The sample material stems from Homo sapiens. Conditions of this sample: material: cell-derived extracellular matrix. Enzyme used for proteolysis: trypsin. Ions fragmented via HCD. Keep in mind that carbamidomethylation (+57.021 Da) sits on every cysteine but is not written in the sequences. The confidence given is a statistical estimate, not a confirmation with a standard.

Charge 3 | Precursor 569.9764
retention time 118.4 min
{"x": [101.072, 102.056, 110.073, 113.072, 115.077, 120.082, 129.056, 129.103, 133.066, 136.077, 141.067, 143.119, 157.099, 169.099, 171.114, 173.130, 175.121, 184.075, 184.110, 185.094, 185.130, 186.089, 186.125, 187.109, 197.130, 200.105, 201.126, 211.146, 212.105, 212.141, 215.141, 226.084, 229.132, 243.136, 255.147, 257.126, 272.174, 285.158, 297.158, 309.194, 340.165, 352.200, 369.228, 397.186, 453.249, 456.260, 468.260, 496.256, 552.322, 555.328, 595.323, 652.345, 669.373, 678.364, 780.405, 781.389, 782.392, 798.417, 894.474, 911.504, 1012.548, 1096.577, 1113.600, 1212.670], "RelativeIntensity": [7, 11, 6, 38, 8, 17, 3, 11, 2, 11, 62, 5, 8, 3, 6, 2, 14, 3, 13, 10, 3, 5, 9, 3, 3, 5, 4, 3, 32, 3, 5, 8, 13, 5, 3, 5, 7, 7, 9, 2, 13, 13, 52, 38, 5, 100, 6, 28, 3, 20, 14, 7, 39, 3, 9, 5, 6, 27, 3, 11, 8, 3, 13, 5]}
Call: (carb)-PAQGVVTTLENVSPPR
Confidence in the match: 99%
Precursor error: +7.1 ppm; Share of listed intensity explained: 85%; Bonds covered: 15 of 15; Protein: Fibronectin (FN1, P02751); Position in protein: 1894-1909; Measured neutral mass: 1706.907 Da
Fragment annotation: 101.072 = Q immonium | 102.056 = E immonium | 113.072 = a(1) | 129.103 = internal GV-CO | 141.067 = b(1) | 157.099 = internal GV | 169.099 = internal VS-H2O | 173.130 = internal VT-CO | 175.121 = y(1) | 184.110 = a(2) | 185.094 = internal SP | 186.089 = internal QG | 187.109 = internal VS | 197.130 = internal TL-H2O | 200.105 = internal AQ | 201.126 = internal VT | 212.105 = b(2) | 215.141 = internal TL | 243.136 = internal LE | 255.147 = y(2)-NH3 | 257.126 = internal AQG | 272.174 = y(2) | 285.158 = internal QGV | 340.165 = b(3) | 352.200 = y(3)-NH3 | 369.228 = y(3) | 397.186 = b(4) | 456.260 = y(4) | 468.260 = a(5) | 496.256 = b(5) | 555.328 = y(5) | 595.323 = b(6) | 652.345 = y(6)-NH3 | 669.373 = y(6) | 678.364 = b(7)-H2O | 780.405 = y(7)-H2O | 781.389 = y(7)-NH3 | 798.417 = y(7) | 894.474 = y(8)-NH3 | 911.504 = y(8) | 1012.548 = y(9) | 1096.577 = y(10)-NH3 | 1113.600 = y(10) | 1212.670 = y(11)